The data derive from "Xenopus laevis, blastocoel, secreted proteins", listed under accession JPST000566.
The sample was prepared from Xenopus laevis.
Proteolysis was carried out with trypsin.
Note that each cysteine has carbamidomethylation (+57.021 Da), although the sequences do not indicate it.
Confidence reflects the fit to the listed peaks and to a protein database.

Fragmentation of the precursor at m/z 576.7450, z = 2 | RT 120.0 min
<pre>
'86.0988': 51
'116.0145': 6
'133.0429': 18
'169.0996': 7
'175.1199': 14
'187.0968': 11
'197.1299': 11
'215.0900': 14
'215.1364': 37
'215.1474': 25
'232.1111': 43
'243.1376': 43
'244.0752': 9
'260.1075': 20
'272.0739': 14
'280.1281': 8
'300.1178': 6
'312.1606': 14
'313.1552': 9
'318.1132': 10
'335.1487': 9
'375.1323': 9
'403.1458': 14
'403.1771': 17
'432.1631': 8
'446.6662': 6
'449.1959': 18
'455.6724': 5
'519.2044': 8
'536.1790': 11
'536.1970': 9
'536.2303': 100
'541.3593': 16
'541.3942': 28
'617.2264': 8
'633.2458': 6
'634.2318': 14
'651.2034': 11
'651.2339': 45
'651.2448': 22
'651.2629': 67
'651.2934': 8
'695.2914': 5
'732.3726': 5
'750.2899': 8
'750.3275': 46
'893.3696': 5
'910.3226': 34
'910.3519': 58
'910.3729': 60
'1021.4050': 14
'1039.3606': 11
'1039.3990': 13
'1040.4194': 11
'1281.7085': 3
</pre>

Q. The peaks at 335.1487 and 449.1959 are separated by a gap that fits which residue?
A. That is a gap of 114.0472, so it matches asparagine (N) (residue mass 114.0429).

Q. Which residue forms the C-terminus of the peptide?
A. R (arginine).

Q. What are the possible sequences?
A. LECVDSNCR, 99%

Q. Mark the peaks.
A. 175.12 = y1, 335.15 = y2, 449.20 = y3, 536.23 = y4, 651.24 = y5, 750.33 = y6, 910.35 = y7, 455.67 = y7++, 1039.40 = y8, 243.14 = b2, 403.18 = b3, 432.16 = y3-NH3, 519.20 = y4-NH3, 260.11 = y4-NH3++, 633.25 = y5-H2O, 634.23 = y5-NH3, 446.67 = y7-H2O++, 1021.41 = y8-H2O, 215.14 = a2, 375.13 = int. CVD, 86.10 = imm L/I, 133.04 = imm C(cam), 1040.42 = y8 M+1

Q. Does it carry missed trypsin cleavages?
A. Count: 0.